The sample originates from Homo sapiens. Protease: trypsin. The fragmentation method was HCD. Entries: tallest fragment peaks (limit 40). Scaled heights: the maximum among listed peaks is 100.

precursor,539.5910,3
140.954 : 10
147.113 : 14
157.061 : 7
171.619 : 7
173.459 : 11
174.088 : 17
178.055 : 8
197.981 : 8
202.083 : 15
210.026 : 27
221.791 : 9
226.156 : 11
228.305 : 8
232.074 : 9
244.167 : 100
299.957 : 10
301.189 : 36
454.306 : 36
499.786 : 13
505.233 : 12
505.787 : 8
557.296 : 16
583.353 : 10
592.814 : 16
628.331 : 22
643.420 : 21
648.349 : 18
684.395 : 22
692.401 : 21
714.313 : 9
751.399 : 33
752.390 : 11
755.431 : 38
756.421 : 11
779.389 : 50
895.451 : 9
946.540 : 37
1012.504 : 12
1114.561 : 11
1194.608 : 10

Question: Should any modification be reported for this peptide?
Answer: Yes, the peptide bears carbamidomethylation on C3.

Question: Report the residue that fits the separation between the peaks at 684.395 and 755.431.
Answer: Delta = 71.036; match: alanine (A) (residue mass 71.037).

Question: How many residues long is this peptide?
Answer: Length: 15 residues.

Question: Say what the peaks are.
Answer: y2 = 244.17, y7 = 755.43, internal-KAT = 301.19, y4 = 454.31, y12^2 = 628.33, y6 = 684.40, a2 = 174.09, y10^2 = 557.30, y11^2 = 592.81, b2 = 202.08, y1 = 147.11, y9^2 = 499.79, y2-18 = 226.16, y5 = 583.35, internal-C(+57.02)A = 232.07

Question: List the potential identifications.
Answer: NSC(+57.02)AADDKATEPLPK, probability 99%

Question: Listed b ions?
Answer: b2.

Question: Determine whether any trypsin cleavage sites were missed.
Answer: Yes, 1; the enzyme did not cut after K8.